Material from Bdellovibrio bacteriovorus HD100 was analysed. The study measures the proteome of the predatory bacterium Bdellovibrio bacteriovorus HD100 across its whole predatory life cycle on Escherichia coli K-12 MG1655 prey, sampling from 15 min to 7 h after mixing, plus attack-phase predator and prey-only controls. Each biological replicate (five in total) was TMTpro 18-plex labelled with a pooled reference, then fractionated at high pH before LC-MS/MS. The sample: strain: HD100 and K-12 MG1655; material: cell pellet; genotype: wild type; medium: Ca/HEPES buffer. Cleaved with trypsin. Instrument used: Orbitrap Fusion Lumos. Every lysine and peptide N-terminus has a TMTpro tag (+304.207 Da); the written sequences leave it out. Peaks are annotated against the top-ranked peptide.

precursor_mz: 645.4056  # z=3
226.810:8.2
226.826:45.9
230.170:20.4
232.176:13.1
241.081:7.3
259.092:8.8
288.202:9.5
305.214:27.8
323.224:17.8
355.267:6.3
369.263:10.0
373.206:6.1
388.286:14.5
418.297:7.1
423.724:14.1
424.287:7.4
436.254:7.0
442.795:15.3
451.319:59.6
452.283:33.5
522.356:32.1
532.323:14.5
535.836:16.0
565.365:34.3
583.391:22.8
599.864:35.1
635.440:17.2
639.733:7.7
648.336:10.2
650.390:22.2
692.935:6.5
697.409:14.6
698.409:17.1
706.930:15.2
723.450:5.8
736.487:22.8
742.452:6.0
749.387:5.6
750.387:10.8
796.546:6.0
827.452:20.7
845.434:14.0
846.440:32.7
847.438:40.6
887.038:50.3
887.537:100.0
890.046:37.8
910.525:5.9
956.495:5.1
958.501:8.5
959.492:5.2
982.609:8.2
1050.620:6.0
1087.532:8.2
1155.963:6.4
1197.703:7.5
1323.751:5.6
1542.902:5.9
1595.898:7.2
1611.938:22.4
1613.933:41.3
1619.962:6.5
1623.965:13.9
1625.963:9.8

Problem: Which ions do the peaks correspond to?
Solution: 305.21 tag ion, 369.26 b1++, 442.80 b2++, 451.32 y1+, 522.36 y2+, 535.84 b3++, 599.86 b4++, 635.44 y3+, 639.73 prec-NH3+++, 650.39 b5++, 706.93 b6++, 736.49 y4+, 742.45 b7++, 1050.62 y6+, 1197.70 y7+

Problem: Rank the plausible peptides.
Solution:
1) KFWQTLAK: secure

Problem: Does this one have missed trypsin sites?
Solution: The missed-cleavage count is 1, with no cut after K1.

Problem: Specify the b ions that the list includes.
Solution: b1, b2, b3, b4, b5, b6 and b7.

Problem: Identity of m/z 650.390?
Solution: Ion b5++ is the peak at m/z 650.390: the first 5 residues (KFWQT), charge 2+.